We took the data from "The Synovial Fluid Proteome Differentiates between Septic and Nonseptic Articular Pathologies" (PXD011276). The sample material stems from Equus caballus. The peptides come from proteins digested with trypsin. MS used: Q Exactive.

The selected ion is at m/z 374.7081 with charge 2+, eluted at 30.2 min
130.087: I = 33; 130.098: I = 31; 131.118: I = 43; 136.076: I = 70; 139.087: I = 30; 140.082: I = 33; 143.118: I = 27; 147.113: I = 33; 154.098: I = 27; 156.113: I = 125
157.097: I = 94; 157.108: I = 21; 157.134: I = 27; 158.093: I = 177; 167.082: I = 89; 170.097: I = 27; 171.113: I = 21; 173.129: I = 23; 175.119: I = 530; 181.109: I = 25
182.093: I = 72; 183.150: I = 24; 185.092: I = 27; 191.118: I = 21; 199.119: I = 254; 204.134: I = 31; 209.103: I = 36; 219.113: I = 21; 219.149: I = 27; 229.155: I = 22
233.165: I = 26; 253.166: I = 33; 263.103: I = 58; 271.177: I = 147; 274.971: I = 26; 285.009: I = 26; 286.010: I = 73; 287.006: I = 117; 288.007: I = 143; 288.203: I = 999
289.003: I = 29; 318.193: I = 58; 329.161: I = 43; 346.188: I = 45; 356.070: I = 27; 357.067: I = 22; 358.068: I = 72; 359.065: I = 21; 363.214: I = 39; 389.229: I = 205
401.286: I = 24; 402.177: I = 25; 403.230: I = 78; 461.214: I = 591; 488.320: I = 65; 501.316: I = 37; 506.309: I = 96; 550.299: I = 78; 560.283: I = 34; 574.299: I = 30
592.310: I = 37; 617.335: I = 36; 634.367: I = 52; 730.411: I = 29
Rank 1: GGQFAIR (confidence 0.90)
Theoretical neutral mass: 747.4028 Da; Protein's organism: Equus caballus; Observed mass: 747.402 Da; Order not fixed by the main ion series: F4-A5
What each peak is: 157.108: y1-18 | 158.093: y1-17 | 175.119: y1 | 191.118: int FA-28 | 219.113: int FA | 271.177: y2-17 | 288.203: y2 | 461.214: b5 | 506.309: y4 | 574.299: b6 | 617.335: y5-17 | 634.367: y5